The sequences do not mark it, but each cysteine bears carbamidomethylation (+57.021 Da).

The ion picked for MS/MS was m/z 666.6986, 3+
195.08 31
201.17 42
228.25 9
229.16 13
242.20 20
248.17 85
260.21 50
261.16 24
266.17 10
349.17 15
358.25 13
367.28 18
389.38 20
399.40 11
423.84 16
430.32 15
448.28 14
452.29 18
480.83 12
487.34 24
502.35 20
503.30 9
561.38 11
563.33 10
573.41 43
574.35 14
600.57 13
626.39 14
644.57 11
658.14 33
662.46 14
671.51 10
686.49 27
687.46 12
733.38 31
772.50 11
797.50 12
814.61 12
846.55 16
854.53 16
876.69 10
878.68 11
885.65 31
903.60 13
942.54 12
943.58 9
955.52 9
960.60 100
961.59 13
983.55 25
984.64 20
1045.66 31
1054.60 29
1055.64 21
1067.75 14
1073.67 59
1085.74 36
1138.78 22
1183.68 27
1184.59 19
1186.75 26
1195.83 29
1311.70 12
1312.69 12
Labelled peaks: 195.08: y4++, 201.17: a2, 229.16: b2, 261.16: y3, 358.25: b3, 389.38: y4, 502.35: y5, 503.30: y5 13C, 573.41: y6, 574.35: y6 13C, 686.49: y7, 687.46: y7 13C, 797.50: y8-NH3, 814.61: y8, 876.69: y16-H2O++, 885.65: y16++
ID: DLQ(deam)LRLDEAEQLALKGGK
Match confidence: 45%
Next best: DLQLRLDEAEQLALKGGK via the M+1 peak (10%); DLQLRLDEAEQ(deam)LALKGGK (10%); none of these (35%)

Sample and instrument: Sample origin: Homo sapiens. Conditions of this sample: material: skeletal muscle biopsy; clinical group: healthy (no neuromuscular disorder); extract: whole tissue protein lysate, tryptic digest. The proteins were cleaved with trypsin. The peptide ions were fragmented by HCD; the mass spectrometer was Orbitrap Fusion Lumos. Low-resolution MS/MS; allow 0.5 m/z on fragment masses.